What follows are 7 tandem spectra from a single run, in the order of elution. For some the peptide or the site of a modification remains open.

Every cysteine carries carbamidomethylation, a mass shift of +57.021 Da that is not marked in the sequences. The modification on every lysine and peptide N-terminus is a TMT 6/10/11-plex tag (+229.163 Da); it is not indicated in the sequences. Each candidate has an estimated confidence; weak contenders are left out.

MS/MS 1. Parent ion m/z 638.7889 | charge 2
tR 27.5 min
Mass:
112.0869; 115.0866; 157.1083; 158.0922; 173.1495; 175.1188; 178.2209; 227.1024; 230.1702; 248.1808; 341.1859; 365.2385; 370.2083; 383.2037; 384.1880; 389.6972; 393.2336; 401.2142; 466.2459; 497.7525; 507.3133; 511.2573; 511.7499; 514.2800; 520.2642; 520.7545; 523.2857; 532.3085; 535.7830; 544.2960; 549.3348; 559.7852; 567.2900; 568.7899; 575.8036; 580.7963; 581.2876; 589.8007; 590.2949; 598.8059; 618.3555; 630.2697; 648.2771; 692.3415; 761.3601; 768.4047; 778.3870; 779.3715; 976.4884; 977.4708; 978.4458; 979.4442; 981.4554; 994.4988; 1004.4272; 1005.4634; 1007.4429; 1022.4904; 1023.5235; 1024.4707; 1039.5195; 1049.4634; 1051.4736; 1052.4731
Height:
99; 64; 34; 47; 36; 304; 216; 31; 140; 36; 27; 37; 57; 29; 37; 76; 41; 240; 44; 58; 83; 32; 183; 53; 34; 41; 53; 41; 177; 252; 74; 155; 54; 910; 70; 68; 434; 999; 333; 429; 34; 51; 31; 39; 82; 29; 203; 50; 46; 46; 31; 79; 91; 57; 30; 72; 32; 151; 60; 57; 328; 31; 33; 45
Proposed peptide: YRCS[Phospho]PER (strong)
Chemical formula: C47[13C]4H83N15[15N]O18PS; Theoretical neutral mass: 1275.5634 Da; Mass error: -0.1 ppm; Bonds covered: 4 of 6
Explained peaks:
- imm(R-NH3), 112.0869
- y1-H2O, 157.1083
- y1-NH3, 158.0922
- y1, 175.1188
- intact tag, 230.1702
- a1, 365.2385
- y3-H2O, 383.2037
- y3-NH3, 384.1880
- b4-H3PO4^2+, 389.6972
- b1, 393.2336
- y3, 401.2142
- b2-NH3, 532.3085
- b2, 549.3348
- p-H3PO4^2+, 589.8007
- p-NH3^2+, 630.2697
- b3-NH3, 692.3415
- b4-H3PO4, 778.3870

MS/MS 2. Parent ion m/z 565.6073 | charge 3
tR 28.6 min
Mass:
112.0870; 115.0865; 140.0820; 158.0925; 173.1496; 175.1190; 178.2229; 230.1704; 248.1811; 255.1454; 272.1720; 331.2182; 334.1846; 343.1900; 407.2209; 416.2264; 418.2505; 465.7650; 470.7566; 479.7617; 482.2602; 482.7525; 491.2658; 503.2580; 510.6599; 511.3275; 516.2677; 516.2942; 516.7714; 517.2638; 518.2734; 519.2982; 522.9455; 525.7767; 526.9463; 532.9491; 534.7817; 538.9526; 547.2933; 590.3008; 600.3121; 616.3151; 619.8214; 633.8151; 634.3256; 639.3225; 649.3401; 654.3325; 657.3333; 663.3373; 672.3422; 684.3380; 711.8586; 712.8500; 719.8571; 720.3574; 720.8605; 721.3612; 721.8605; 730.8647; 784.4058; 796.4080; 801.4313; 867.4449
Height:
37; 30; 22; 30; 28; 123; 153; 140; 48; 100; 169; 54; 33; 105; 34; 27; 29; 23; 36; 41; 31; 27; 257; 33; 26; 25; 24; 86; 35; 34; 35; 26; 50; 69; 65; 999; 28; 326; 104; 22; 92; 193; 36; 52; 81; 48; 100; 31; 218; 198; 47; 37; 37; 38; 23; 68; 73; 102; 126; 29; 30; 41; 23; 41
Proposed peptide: TSES[Phospho]PARGPSGSPR (very strong)
Chemical formula: C63[13C]4H113N21[15N]O27P; Theoretical neutral mass: 1693.7988 Da; Mass error: +0.8 ppm; Bonds covered: 11 of 13
Explained peaks:
- imm(R-NH3), 112.0870
- y1-NH3, 158.0925
- y1, 175.1190
- intact tag, 230.1704
- y2-NH3, 255.1454
- y2, 272.1720
- b1, 331.2182
- y8^2+, 407.2209
- y4, 416.2264
- b2, 418.2505
- b7-H3PO4^2+, 470.7566
- y10-H2O^2+, 482.2602
- y10-NH3^2+, 482.7525
- y10^2+, 491.2658
- y5, 503.2580
- a3, 519.2982
- y11-H3PO4^2+, 525.7767
- p-H3PO4^3+, 532.9491
- b3, 547.2933
- y12-H3PO4^2+, 590.3008
- y6, 600.3121
- b4-H3PO4, 616.3151
- b11-H3PO4^2+, 619.8214
- y13-H3PO4^2+, 633.8151
- y7-H2O, 639.3225
- y7, 657.3333
- b12-H3PO4^2+, 663.3373
- b13-H3PO4^2+, 711.8586
- b6-H3PO4, 784.4058
- y8-NH3, 796.4080
- y9-NH3, 867.4449

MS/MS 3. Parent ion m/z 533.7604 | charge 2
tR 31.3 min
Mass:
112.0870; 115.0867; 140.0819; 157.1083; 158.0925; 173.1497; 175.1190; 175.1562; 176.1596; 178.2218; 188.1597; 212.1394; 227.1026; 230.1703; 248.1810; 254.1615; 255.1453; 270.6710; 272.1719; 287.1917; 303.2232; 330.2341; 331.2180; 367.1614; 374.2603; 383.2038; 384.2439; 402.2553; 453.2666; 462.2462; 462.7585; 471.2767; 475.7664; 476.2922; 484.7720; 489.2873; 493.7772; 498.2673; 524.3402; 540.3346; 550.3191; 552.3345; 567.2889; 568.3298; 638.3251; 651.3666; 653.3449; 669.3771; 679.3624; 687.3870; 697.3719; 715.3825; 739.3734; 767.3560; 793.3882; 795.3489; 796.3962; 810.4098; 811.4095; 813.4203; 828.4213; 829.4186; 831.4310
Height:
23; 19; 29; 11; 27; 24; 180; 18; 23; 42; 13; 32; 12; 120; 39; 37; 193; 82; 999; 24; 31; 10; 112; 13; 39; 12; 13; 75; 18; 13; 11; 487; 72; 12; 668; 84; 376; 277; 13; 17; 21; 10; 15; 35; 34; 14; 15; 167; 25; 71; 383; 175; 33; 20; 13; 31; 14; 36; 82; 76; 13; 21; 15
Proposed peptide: TAS[Phospho]PEPR (very strong)
Chemical formula: C39[13C]4H73N11[15N]O17P; Theoretical neutral mass: 1065.5059 Da; Mass error: +0.3 ppm; Bonds covered: 5 of 6
Explained peaks:
- imm(R-NH3), 112.0870
- y1-H2O, 157.1083
- y1-NH3, 158.0925
- y1, 175.1190
- internal PE, 227.1026
- intact tag, 230.1703
- y2-H2O, 254.1615
- y2-NH3, 255.1453
- y2, 272.1719
- a1, 303.2232
- b1, 331.2180
- a2, 374.2603
- y3-H2O, 383.2038
- b2-H2O, 384.2439
- b2, 402.2553
- b3-H3PO4, 471.2767
- p-H3PO4^2+, 484.7720
- y4, 498.2673
- y5-H3PO4, 567.2889
- b4-H3PO4, 568.3298
- y6-H3PO4, 638.3251
- b5-H3PO4, 697.3719
- a5, 767.3560
- b5, 795.3489

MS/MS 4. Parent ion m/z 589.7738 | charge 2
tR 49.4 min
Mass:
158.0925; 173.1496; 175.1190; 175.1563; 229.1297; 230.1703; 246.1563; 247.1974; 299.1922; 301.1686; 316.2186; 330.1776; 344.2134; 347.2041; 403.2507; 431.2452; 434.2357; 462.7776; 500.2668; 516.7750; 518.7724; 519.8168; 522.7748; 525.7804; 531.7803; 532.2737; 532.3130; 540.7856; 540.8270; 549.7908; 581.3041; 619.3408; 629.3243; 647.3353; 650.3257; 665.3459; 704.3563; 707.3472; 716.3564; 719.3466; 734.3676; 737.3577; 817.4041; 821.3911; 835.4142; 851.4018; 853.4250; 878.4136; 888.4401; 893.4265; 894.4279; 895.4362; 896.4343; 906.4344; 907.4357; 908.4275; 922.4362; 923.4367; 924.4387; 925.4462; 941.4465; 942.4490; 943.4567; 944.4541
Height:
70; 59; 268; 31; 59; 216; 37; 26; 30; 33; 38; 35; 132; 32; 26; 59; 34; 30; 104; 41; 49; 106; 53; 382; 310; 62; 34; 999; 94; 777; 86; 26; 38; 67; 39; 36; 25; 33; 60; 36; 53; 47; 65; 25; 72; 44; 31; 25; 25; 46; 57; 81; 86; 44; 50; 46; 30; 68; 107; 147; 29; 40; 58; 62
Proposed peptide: NSS[Phospho]FSTAR (very strong)
Chemical formula: C43[13C]4H77N13[15N]O19P; Theoretical neutral mass: 1177.5332 Da; Mass error: -0.1 ppm; Bonds covered: 7 of 7
Explained peaks:
- y1-NH3, 158.0925
- y1, 175.1190
- y2-NH3, 229.1297
- intact tag, 230.1703
- y2, 246.1563
- a1, 316.2186
- y3-NH3, 330.1776
- b1, 344.2134
- y3, 347.2041
- a2, 403.2507
- b2, 431.2452
- y4, 434.2357
- b3-H3PO4, 500.2668
- p-H3PO4^2+, 540.7856
- y5, 581.3041
- b4-H3PO4, 647.3353
- y6-H3PO4, 650.3257
- b5-H3PO4, 734.3676
- y7-H3PO4, 737.3577
- b6-H3PO4, 835.4142

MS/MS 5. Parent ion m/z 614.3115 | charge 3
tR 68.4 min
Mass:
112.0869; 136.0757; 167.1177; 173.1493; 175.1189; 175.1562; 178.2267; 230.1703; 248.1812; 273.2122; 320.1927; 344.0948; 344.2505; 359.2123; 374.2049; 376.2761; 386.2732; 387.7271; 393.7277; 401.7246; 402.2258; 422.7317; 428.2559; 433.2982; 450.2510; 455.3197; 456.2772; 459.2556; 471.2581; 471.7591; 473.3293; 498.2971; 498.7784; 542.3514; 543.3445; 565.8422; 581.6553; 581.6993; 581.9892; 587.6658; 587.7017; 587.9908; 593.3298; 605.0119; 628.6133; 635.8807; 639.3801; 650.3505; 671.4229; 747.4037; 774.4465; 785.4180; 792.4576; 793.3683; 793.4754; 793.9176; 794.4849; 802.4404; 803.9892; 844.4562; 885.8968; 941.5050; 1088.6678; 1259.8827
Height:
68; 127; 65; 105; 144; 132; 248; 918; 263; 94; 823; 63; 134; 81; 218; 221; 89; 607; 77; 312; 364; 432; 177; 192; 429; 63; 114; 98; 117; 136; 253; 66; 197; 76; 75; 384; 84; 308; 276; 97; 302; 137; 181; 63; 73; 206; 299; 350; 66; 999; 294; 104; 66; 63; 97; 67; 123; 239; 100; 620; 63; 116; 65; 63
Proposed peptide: RSPS[Phospho]YPPPGCGK (strong)
Chemical formula: C72[13C]8H128N19[15N]2O24PS; Theoretical neutral mass: 1839.9109 Da; Mass error: +1.0 ppm; Bonds covered: 8 of 11
Explained peaks:
- imm(R-NH3), 112.0869
- imm(Y), 136.0757
- intact tag, 230.1703
- b4-H3PO4^2+, 320.1927
- y5^2+, 374.2049
- y1, 376.2761
- b1, 386.2732
- b5-H3PO4^2+, 401.7246
- y6^2+, 422.7317
- y2, 433.2982
- b6-H3PO4^2+, 450.2510
- b2-NH3, 456.2772
- y7^2+, 471.2581
- y7^2+ 13C, 471.7591
- b7-H3PO4^2+, 498.7784
- p-H3PO4^3+, 581.6553
- y3, 593.3298
- b4-H3PO4, 639.3801
- y4, 650.3505
- y5, 747.4037
- b5-H3PO4, 802.4404
- y6, 844.4562
- y7, 941.5050

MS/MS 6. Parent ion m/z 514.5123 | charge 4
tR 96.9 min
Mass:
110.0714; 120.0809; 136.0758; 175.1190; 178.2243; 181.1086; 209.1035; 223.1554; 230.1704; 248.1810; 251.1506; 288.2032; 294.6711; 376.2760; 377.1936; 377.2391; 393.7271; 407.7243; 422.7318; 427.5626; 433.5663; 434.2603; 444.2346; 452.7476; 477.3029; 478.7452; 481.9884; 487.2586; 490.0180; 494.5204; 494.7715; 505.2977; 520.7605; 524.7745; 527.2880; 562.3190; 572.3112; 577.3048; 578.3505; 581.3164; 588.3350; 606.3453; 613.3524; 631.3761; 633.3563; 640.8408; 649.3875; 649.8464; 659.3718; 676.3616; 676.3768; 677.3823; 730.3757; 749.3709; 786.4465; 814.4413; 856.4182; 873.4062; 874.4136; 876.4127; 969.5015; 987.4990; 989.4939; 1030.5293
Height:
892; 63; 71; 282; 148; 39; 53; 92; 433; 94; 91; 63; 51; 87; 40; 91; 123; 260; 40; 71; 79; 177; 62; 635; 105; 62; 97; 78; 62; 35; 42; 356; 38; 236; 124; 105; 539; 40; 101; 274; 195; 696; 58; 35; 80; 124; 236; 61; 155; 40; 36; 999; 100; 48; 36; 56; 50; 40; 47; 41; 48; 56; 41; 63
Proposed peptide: FGATAHLGS[Phospho]PCKDR (very strong)
Chemical formula: C80[13C]8H142N23[15N]2O27PS; Theoretical neutral mass: 2054.0174 Da; Mass error: +1.3 ppm; Bonds covered: 8 of 13
Explained peaks:
- imm(H), 110.0714
- imm(F), 120.0809
- y1, 175.1190
- internal AH-CO, 181.1086
- internal AH, 209.1035
- internal HL-CO, 223.1554
- intact tag, 230.1704
- internal HL, 251.1506
- b1, 377.2391
- b6^2+, 407.7243
- b2, 434.2603
- y5-NH3^2+, 444.2346
- y5^2+, 452.7476
- a3, 477.3029
- y6-H3PO4^2+, 487.2586
- p-H3PO4^4+, 490.0180
- b3, 505.2977
- b9-H3PO4^2+, 527.2880
- y8-H3PO4^2+, 572.3112
- a4, 578.3505
- b4-H2O, 588.3350
- b4, 606.3453
- y9-H3PO4^2+, 640.8408
- a5, 649.3875
- b5-H2O, 659.3718
- y10-H3PO4^2+, 676.3616
- b5, 677.3823
- internal PCKD, 730.3757
- a6, 786.4465
- b6, 814.4413
- y7-H3PO4, 1030.5293

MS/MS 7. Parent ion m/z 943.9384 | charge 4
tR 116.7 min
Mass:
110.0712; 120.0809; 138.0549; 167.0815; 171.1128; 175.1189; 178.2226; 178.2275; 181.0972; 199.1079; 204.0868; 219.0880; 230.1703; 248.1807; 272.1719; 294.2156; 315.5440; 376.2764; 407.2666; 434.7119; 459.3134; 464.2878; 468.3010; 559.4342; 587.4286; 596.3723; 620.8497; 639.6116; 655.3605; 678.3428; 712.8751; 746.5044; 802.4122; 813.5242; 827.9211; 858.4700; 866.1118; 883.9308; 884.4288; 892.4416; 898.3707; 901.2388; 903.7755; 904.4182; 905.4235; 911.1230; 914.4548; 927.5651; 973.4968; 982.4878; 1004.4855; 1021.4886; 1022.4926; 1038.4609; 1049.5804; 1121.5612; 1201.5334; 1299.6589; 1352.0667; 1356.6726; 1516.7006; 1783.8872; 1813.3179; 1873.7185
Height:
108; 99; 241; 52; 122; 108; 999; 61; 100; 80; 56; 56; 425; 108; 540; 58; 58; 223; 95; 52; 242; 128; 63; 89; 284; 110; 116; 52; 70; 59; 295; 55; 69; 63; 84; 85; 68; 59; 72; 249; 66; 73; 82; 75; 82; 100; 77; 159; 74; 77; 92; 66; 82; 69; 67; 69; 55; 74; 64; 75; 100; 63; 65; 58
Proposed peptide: KPENPSES[Phospho]DTEEPTICGPTQDDFHM[Oxidation]K (moderate); alternatively KPENPS[Phospho]ESDTEEPTICGPTQDDFHM[Oxidation]K (very weak)
Explained peaks for the first candidate:
- imm(H), 110.0712
- imm(F), 120.0809
- intact tag, 230.1703
- b1^2+, 294.2156
- y1, 376.2764
- b3^2+, 407.2666
- y2-CH4SO, 459.3134
- b4^2+, 464.2878
- a1, 559.4342
- b1, 587.4286
- y3-CH4SO, 596.3723
- b7^2+, 620.8497
- b8-H3PO4^2+, 655.3605
- b9-H3PO4^2+, 712.8751
- b3, 813.5242
- b11-H3PO4^2+, 827.9211
- y5-CH4SO, 858.4700
- b12-H3PO4^2+, 892.4416
- b4, 927.5651
- y6-CH4SO, 973.4968
- y9-CH4SO, 1299.6589
- y10-CH4SO, 1356.6726
- y11-CH4SO, 1516.7006
- b12-H3PO4, 1783.8872

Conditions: Sample: Mus musculus. Phosphoproteomic comparison of IRE1 knockout mouse embryonic fibroblasts with knockout cells re-expressing HA-tagged IRE1, grown in 25 mM glucose medium. Biological replicates of both genotypes were TMT-labelled, pooled and analysed in a single multiplexed run after phosphopeptide enrichment. Lysis, trypsin digestion, TMT labelling, pooling, Fe-NTA phosphopeptide enrichment; nanoLC C18 180 min gradient on Orbitrap Fusion Lumos, DDA with HCD MS2 in Orbitrap. Proteins were cut into peptides with trypsin. Instrument: Orbitrap Fusion Lumos, HCD.